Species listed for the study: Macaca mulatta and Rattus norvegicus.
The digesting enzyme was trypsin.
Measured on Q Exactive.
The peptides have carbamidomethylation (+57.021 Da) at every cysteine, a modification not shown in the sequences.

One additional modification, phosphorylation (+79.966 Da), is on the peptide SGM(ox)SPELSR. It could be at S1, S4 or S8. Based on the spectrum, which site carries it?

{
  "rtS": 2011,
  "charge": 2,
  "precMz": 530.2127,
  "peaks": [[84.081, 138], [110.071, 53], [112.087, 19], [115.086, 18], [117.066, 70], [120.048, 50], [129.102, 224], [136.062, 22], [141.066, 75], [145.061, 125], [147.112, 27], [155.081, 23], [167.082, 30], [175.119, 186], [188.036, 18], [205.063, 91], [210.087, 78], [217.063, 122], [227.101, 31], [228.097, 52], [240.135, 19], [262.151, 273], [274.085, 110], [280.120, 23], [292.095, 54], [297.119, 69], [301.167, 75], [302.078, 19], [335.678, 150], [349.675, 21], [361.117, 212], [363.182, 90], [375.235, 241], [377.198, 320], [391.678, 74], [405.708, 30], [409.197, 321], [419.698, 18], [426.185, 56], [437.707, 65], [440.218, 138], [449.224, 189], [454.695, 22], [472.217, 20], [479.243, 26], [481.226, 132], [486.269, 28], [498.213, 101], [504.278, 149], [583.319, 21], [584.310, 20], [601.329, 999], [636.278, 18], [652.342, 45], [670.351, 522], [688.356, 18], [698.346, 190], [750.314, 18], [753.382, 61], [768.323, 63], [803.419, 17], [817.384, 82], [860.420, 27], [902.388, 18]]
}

Result: site S4, SGM(ox)S(ph)PELSR. ion(s): b2 at 145.061, b3 at 292.095 and y6 at 768.323 | fits: S4 | does not fit: S1. A modification at S4 accounts for y2 at 262.151, y3 at 375.235 and y5 at 601.329, whereas one at S8 does not.

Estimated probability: 99%
Fragment ions: y1 = 175.12 | y2 = 262.15 | y3 = 375.24 | y4 = 504.28 | y5 = 601.33 | y5^2 = 301.17 | y6 = 768.32 | b2 = 145.06 | b3 = 292.10 | y4-H2O = 486.27 | y5-H2O = 583.32 | y6-H3PO4 = 670.35 | y6-H2O = 750.31 | y6-H3PO4^2 = 335.68 | y7-H3PO4 = 817.38 | y7-H3PO4^2 = 409.20 | y8-H3PO4^2 = 437.71 | b3-CH4SO = 228.10 | b3-H2O = 274.09 | b4-H3PO4 = 361.12 | a2 = 117.07 | parent-H3PO4^2 = 481.23 | parent-CH4SO^2 = 498.21 | int GM(ox) = 205.06 | int PE = 227.10 | imm R-NH3 = 112.09